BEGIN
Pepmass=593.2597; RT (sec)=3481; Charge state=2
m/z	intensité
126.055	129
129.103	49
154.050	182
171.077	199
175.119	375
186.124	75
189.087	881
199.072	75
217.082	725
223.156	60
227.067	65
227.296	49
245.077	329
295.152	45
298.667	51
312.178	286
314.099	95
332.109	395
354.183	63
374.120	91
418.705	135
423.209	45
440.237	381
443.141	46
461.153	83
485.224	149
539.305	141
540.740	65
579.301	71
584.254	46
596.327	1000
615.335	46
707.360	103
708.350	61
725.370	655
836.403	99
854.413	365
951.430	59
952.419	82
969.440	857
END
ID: SEDEEGVQHR (0.99)
Elemental formula: C46H72N16O21
Theoretical neutral mass: 1184.5058 Da
Mass error: -0.8 ppm
Bonds covered: 8 of 9
Order not shown by the fragments: S1-E2
Matched peaks: {"175.119": "y1", "312.178": "y2", "440.237": "y3", "539.305": "y4", "596.327": "y5", "298.667": "y5++", "725.370": "y6", "854.413": "y7", "969.440": "y8", "485.224": "y8++", "217.082": "b2", "332.109": "b3", "461.153": "b4", "295.152": "y2-NH3", "423.209": "y3-NH3", "579.301": "y5-NH3", "707.360": "y6-H2O", "708.350": "y6-NH3", "354.183": "y6-H2O++", "836.403": "y7-H2O", "418.705": "y7-H2O++", "951.430": "y8-H2O", "952.419": "y8-NH3", "540.740": "y9-H2O++", "199.072": "b2-H2O", "314.099": "b3-H2O", "443.141": "b4-H2O", "189.087": "a2", "584.254": "precursor-H2O++", "227.067": "internal-ED-H2O", "245.077": "internal-ED", "374.120": "internal-EDE"}

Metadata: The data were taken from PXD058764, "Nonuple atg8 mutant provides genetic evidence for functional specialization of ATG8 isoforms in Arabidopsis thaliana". organism=Arabidopsis thaliana. The study tests whether the nine ATG8 isoforms of Arabidopsis thaliana have specialised functions, using a nonuple atg8 mutant complemented with single isoforms. Proximity labelling proteomics (TurboID fused to ATG8A or ATG8H, with TurboID alone as control) in seedlings under nitrogen starvation or control medium identifies isoform-specific interactors. Sample details: strain: Col-0; material: seedlings, 7-day-old; extract: streptavidin pull-down of biotinylated proteins, on-bead trypsin digest. Proteins were proteolysed with trypsin. Spectra were acquired by HCD fragmentation; the instrument was Orbitrap Exploris 480.